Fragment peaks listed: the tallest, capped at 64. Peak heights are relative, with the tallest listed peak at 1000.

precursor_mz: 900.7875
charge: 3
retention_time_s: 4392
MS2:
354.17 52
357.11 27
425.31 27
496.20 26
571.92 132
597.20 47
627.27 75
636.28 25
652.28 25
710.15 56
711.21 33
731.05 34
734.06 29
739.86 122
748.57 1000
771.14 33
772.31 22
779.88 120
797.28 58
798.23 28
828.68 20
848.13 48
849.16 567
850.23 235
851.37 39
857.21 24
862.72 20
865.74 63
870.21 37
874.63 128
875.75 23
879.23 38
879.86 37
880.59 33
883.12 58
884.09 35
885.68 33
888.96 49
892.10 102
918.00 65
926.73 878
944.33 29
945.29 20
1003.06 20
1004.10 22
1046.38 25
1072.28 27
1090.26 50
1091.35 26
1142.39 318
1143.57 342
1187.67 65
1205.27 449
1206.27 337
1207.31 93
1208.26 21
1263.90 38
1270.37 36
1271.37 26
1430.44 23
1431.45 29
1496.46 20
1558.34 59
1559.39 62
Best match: (+229.16)-VFEEDPGSDPQQPTFSLTAHLR 99%
Chemical formula: C117[13C]4H183N30[15N]O39; Calculated mass: 2699.3394 Da; Intensity explained: 67%; Backbone bonds with an ion: 11 of 21; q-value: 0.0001; From protein: Probable cytosolic iron-sulfur protein assembly protein CIAO1 (Ciao1, Q99KN2); Location: 278-299; Neutral mass: 2699.341 Da; Order taken from the database: V1-E4, P6-S8, P10-Q11, P13-T14, A19-R22
Labelled peaks:
mz,ion
496.20,y4+
597.20,y5+
710.15,y6+
797.28,y7+
944.33,y8+
1142.39,y10+
571.92,y10++
1270.37,y11+
748.57,y13++
926.73,y17++
734.06,b4+
1090.26,b8+
1205.27,b9+
1430.44,b11+
779.88,b12++
1072.28,b8-H2O+
739.86,y13-NH3++ or y13-H2O++
849.16,b5+ or y15++
711.21,y6+ iso1
798.23,y7+ iso1
945.29,y8+ iso1
1091.35,b8+ iso1
1206.27,b9+ iso1
1271.37,y11+ iso1

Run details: In terms of species, the sample is from Mus musculus. The peptides come from proteins digested with trypsin. Fragmentation mode: CID. Fragment masses are of low resolution, good to about 0.5 m/z.